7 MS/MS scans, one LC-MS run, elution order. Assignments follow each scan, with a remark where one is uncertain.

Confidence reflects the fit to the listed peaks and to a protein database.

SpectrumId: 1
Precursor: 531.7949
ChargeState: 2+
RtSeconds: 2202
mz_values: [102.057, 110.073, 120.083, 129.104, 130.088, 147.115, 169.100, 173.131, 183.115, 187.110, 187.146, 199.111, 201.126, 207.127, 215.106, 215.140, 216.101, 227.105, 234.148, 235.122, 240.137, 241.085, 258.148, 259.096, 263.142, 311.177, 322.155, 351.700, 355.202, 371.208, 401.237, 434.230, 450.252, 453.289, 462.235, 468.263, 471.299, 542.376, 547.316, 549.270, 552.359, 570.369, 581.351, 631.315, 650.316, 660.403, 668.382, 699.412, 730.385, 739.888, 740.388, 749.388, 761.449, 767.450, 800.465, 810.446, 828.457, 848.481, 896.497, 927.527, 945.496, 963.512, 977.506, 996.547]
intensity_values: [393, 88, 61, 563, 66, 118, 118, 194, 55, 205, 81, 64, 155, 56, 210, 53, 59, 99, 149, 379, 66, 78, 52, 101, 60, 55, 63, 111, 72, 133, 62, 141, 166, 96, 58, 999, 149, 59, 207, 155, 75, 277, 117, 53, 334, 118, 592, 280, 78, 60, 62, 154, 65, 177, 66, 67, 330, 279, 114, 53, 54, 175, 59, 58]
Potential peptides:
#1 VDSTILGTEK - 99%
What each peak is: 102.057 Imm-E; 129.104 y1-H2O; 130.088 y1-NH3; 147.115 y1; 187.110 a2; 215.106 b2; 258.148 y2-H2O; 434.230 y4; 547.316 y5; 660.403 y6; 761.449 y7; 848.481 y8; 945.496 y9-H2O; 963.512 y9
Further peaks fit a co-eluting peptide: KLGATVEEVSLPHSK, 3+, precursor 532.31. Ions: 234.148 y2; 371.208 y3; 468.263 y4; 471.299 b5; 570.369 b6; 581.351 y5; 668.382 y6; 699.412 b7; 767.450 y7; 828.457 b8; 896.497 y8; 927.527 b9

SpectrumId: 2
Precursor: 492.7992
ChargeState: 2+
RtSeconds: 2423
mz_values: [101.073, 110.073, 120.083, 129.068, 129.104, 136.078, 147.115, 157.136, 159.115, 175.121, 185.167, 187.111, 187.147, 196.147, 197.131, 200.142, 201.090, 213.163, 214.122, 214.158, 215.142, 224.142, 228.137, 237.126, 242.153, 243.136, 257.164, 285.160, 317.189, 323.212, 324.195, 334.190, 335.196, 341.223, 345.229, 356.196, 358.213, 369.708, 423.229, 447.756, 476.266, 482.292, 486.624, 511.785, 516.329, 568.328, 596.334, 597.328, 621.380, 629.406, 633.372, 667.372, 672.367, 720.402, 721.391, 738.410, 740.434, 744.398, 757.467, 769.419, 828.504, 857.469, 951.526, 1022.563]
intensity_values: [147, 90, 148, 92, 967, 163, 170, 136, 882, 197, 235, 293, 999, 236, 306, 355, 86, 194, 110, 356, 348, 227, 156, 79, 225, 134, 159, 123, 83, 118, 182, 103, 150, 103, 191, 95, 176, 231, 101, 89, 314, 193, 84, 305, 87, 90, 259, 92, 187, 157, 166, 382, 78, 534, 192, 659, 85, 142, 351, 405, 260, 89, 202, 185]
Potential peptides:
#1 LNLLDLQR - 35%
What each peak is: 175.121 y1; 200.142 a2; 228.137 b2; 323.212 b3-H2O; 324.195 b3-NH3; 341.223 b3; 740.434 y6-NH3; 757.467 y6

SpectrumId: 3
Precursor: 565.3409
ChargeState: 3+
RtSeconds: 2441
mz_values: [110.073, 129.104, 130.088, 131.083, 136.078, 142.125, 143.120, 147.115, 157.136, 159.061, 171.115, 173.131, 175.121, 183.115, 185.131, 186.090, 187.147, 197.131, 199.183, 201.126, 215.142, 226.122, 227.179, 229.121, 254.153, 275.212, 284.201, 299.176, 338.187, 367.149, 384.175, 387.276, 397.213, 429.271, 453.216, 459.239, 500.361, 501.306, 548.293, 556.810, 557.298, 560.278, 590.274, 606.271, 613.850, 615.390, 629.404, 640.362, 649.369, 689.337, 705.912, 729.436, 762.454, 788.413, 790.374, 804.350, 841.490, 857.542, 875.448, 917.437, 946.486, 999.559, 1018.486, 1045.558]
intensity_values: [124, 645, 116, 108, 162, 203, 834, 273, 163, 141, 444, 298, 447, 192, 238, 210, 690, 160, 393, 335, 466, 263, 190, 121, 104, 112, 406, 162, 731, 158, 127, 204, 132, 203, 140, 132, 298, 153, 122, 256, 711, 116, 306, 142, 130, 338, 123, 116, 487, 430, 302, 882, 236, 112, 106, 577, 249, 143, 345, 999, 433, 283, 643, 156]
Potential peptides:
#1 GILIANLGTPDKPEKK - 90%
#2 GILLANLGTPDKPEKK - 10%
Leucine and isoleucine cannot be told apart here.
What each peak is for the first candidate: 129.104 y1-H2O; 130.088 y1-NH3; 143.120 a2; 147.115 y1; 171.115 b2; 275.212 y2; 284.201 b3; 299.176 internal-IAN; 501.306 y4; 613.850 y11++; 629.404 y5; 640.362 y12-H2O++; 649.369 y12++; 705.912 y13++; 762.454 y14++; 841.490 y7; 999.559 y9
Further peaks fit a co-eluting peptide: ITIDEYSYK, 2+, precursor 566.29. Ions: 215.142 b2; 397.213 y3; 560.278 y4; 804.350 y6; 917.437 y7; 1018.486 y8

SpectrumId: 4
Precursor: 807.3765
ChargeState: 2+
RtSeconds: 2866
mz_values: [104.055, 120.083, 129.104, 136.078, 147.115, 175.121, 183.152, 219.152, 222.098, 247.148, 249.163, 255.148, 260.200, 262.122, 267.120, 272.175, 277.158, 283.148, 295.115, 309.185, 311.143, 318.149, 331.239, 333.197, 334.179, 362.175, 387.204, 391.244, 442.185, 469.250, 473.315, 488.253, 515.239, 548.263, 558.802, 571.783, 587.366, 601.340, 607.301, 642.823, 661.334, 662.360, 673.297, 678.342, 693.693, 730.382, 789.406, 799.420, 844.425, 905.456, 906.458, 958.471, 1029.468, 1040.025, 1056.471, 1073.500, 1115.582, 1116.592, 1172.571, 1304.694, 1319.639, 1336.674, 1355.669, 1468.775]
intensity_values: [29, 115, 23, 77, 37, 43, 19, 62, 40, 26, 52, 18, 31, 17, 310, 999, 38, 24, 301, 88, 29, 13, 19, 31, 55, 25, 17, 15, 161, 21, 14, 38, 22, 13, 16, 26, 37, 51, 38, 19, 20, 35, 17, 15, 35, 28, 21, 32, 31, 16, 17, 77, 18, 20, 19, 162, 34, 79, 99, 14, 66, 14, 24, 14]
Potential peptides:
#1 MYFVDNNEITDPR - 99%
What each peak is: 104.055 Imm-M; 120.083 Imm-F; 136.078 Imm-Y; 175.121 y1; 219.152 internal-FV-CO; 247.148 internal-FV; 255.148 y2-NH3; 267.120 a2; 272.175 y2; 283.148 internal-YF-CO; 295.115 b2; 311.143 internal-YF; 362.175 internal-FVD; 387.204 y3; 442.185 b3; 488.253 y4; 601.340 y5; 730.382 y6; 844.425 y7; 958.471 y8; 1056.471 y9-NH3; 1073.500 y9; 1172.571 y10; 1319.639 y11

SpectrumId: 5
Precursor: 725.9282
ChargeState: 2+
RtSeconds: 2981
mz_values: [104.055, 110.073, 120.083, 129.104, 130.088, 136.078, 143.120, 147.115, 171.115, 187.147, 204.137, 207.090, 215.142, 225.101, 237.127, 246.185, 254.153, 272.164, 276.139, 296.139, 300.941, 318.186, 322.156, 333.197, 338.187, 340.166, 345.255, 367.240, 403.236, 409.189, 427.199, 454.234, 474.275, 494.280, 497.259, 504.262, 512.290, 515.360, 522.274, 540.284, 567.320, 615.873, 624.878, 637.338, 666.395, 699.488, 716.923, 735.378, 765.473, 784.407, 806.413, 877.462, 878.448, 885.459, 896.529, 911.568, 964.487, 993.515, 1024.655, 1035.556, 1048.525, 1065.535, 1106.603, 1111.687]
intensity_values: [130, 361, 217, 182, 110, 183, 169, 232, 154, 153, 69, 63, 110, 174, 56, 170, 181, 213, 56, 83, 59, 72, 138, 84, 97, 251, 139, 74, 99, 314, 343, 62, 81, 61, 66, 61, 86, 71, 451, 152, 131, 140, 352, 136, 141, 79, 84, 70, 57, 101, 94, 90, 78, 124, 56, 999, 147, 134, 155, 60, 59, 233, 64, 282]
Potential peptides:
#1 TTHSIPDALGIVVK - 99%
What each peak is: 110.073 Imm-H; 129.104 y1-H2O; 130.088 y1-NH3; 147.115 y1; 207.090 internal-HS-H2O; 225.101 internal-HS; 246.185 y2; 322.156 b3-H2O; 338.187 internal-HSI; 340.166 b3; 345.255 y3; 409.189 b4-H2O; 427.199 b4; 454.234 internal-PDALG; 497.259 b10++; 512.290 a5; 515.360 y5; 522.274 b5-H2O; 540.284 b5; 567.320 internal-PDALGI; 615.873 y12-H2O++; 624.878 y12++; 637.338 b6; 666.395 y13-H2O++; 699.488 y7; 716.923 parent-H2O++; 911.568 y9; 993.515 b10; 1024.655 y10; 1106.603 b11; 1111.687 y11
Further peaks fit a co-eluting peptide: GITITSAATTAEWK, 2+, precursor 725.40. Ions: 171.115 b2; 272.164 b3; 333.197 y2; 735.378 y6; 806.413 y7; 964.487 y9; 1065.535 y10

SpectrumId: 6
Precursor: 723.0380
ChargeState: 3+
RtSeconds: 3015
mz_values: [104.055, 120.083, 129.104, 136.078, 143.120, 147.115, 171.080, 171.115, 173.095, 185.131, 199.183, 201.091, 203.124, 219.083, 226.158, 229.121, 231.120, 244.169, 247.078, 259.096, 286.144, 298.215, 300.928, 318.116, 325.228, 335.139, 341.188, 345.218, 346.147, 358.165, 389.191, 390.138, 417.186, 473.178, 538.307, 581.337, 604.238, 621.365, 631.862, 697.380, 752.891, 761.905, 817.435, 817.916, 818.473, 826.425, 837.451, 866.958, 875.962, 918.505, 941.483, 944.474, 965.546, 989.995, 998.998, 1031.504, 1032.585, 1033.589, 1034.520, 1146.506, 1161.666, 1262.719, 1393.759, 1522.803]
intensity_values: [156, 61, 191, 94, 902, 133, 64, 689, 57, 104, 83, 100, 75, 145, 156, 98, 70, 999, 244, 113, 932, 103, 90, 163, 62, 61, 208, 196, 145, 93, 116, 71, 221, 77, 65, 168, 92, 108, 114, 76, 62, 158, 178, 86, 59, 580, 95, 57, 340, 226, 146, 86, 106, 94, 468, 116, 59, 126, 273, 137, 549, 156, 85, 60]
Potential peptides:
#1 VADMVEEMTPVKTDLYTPK - 99%
What each peak is: 104.055 Imm-M; 129.104 y1-H2O; 136.078 Imm-Y; 143.120 a2; 147.115 y1; 171.115 b2; 203.124 internal-MV-CO; 219.083 internal-DM-CO; 226.158 y2-H2O; 229.121 internal-VE; 231.120 internal-MV; 244.169 y2; 247.078 internal-DM; 259.096 internal-EE; 286.144 b3; 318.116 internal-ADM; 325.228 internal-PVK; 345.218 y3; 346.147 internal-DMV; 358.165 internal-VEE; 389.191 a4; 390.138 internal-EEM; 417.186 b4; 581.337 y10++; 621.365 y5; 631.862 y11++; 697.380 y12++; 761.905 y13++; 817.916 y14-NH3++; 826.425 y14++; 837.451 y7; 866.958 y15-H2O++; 875.962 y15++; 941.483 y16++; 965.546 y8; 989.995 y17-H2O++; 998.998 y17++; 1034.520 y18++; 1161.666 y10; 1262.719 y11; 1393.759 y12; 1522.803 y13

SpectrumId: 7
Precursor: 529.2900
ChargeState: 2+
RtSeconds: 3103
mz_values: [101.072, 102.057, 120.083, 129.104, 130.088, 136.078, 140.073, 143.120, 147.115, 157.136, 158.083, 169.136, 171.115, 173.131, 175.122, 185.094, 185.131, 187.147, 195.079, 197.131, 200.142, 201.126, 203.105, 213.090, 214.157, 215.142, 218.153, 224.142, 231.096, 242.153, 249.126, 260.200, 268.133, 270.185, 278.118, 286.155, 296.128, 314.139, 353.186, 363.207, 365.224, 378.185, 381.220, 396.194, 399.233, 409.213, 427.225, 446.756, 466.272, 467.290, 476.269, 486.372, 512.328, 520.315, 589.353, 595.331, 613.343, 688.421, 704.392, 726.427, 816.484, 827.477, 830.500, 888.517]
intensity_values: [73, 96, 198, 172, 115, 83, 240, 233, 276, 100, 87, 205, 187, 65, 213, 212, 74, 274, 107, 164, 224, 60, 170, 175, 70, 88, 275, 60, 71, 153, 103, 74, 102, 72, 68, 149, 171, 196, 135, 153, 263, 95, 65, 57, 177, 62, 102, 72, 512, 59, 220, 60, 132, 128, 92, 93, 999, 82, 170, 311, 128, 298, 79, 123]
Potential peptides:
#1 ETTLFTFAK - 99%
What each peak is: 102.057 a1; 120.083 Imm-F; 129.104 y1-H2O; 130.088 y1-NH3; 147.115 y1; 187.147 internal-TL-CO; 197.131 internal-TL-H2O; 200.142 y2-H2O; 201.126 y2-NH3; 203.105 a2; 213.090 b2-H2O; 215.142 internal-TL; 218.153 y2; 249.126 internal-FT; 314.139 b3-H2O; 365.224 y3; 378.185 internal-FTF-H2O; 396.194 internal-FTF; 427.225 b4-H2O; 466.272 y4; 595.331 y5-H2O; 613.343 y5; 726.427 y6; 827.477 y7

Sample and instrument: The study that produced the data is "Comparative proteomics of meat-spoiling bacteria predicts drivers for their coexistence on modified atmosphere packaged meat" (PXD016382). The sample: material: bacterial cells; medium: meat simulation medium; time: exponential growth phase. The peptides result from digestion with trypsin. Acquisition details: instrument Q Exactive HF-X, fragmentation HCD.